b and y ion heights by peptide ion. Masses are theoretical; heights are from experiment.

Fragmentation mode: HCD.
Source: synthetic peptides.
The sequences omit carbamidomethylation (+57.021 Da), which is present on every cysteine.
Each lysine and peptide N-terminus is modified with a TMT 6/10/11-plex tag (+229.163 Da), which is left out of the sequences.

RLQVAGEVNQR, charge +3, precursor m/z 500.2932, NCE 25
mz[175.119] = 450 (y1)
mz[193.639] = 110 (b1++)
mz[250.181] = 70 (b2++)
mz[258.648] = 10 (y4++)
mz[303.178] = 70 (y2)
mz[314.211] = 190 (b3++)
mz[351.680] = 20 (y6++)
mz[363.745] = 210 (b4++)
mz[387.199] = 50 (y7++)
mz[399.263] = 290 (b5++)
mz[417.220] = 180 (y3)
mz[427.774] = 110 (b6++)
mz[492.295] = 999 (b7++)
mz[516.289] = 390 (y4)
mz[541.830] = 450 (b8++)
mz[598.851] = 500 (b9++)
mz[627.414] = 20 (b3)
mz[662.880] = 420 (b10++)
mz[702.353] = 649 (y6)
mz[726.482] = 20 (b4)
mz[773.390] = 500 (y7)
mz[872.458] = 120 (y8)
mz[983.584] = 40 (b7)
mz[1000.517] = 30 (y9)

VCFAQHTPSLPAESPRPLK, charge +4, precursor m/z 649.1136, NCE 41
mz[248.176] = 430 (y4+++)
mz[329.239] = 220 (b1)
mz[376.276] = 370 (y1)
mz[420.287] = 60 (y5++)
mz[446.277] = 10 (y10+++)
mz[463.803] = 220 (y6++)
mz[486.750] = 110 (b6++)
mz[489.269] = 380 (b2)
mz[489.360] = 50 (y2)
mz[537.274] = 90 (b7++)
mz[563.843] = 30 (y8++)
mz[586.413] = 310 (y3)
mz[612.369] = 719 (y9++)
mz[636.338] = 549 (b3)
mz[668.911] = 140 (y10++)
mz[707.375] = 659 (b4)
mz[712.427] = 170 (y11++)
mz[760.954] = 719 (y12++)
mz[811.477] = 90 (y13++)
mz[834.424] = 40 (b13++)
mz[835.433] = 999 (b5)
mz[839.566] = 50 (y5)
mz[926.598] = 80 (y6)
mz[972.492] = 40 (b6)
mz[1055.641] = 30 (y7)
mz[1126.678] = 40 (y8)
mz[1223.731] = 320 (y9)
mz[1336.815] = 20 (y10)
mz[1423.847] = 40 (y11)
mz[1520.900] = 30 (y12)

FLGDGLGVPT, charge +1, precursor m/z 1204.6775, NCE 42
mz[217.118] = 90 (y2)
mz[377.239] = 889 (b1)
mz[490.323] = 330 (b2)
mz[547.344] = 170 (b3)
mz[662.371] = 999 (b4)
mz[719.393] = 709 (b5)
mz[832.477] = 280 (b6)
mz[889.498] = 320 (b7)

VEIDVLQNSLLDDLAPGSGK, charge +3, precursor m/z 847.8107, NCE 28
mz[337.705] = 190 (y5++)
mz[373.224] = 50 (y6++)
mz[376.276] = 30 (y1)
mz[433.297] = 50 (y2)
mz[520.329] = 20 (y3)
mz[577.351] = 40 (y4)
mz[674.403] = 999 (y5)
mz[686.392] = 40 (b4)
mz[745.441] = 190 (y6)
mz[785.461] = 180 (b5)
mz[858.525] = 20 (y7)
mz[898.545] = 160 (b6)
mz[973.552] = 20 (y8)
mz[1026.603] = 140 (b7)
mz[1088.578] = 40 (y9)
mz[1140.646] = 50 (b8)
mz[1201.663] = 20 (y10)
mz[1227.678] = 30 (b9)
mz[1340.762] = 30 (b10)